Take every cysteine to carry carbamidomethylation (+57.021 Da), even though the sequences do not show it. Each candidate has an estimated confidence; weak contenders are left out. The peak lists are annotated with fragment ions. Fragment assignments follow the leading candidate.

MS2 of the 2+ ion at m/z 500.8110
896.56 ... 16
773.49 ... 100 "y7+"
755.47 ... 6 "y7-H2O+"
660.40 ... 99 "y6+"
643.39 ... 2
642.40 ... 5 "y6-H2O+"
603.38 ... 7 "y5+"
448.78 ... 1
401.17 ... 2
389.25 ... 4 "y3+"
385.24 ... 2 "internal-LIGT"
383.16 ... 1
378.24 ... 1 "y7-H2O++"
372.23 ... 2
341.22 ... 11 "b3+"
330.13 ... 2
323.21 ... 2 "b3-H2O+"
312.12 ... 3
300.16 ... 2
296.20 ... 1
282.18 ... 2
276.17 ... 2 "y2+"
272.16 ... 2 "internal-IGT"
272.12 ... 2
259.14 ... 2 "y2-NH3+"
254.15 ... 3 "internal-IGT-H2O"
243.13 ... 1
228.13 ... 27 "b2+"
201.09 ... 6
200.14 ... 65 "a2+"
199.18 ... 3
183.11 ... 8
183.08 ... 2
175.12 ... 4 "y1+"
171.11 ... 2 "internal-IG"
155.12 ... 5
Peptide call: NLIGTIITR
Chance of being right: 99%
Formula: C44H81N13O13; Precursor error: -0.2 ppm; Matched intensity: 85%; Bond coverage: 6 of 8; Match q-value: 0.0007; Source protein: Uncharacterized protein LOC113505938 (LOC113505938, A0A7E5WUV9); Location: 71-79; Organism: Trichoplusia ni; Neutral mass: 999.607 Da

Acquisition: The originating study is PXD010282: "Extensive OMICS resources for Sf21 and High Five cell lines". The study covers Spodoptera frugiperda and Trichoplusia ni. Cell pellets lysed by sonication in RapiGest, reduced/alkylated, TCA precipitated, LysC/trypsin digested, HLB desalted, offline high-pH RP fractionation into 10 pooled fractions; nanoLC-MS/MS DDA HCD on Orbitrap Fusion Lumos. Experimental condition: strain: High Five; material: cells; extract: tryptic peptides, high pH reversed-phase prefractionated; method: MaxQuant Andromeda peak list, HCD FTMS. Protein digestion was performed with trypsin. The peak lists were processed by MaxQuant, which moves fragments of known charge to their 1+ m/z.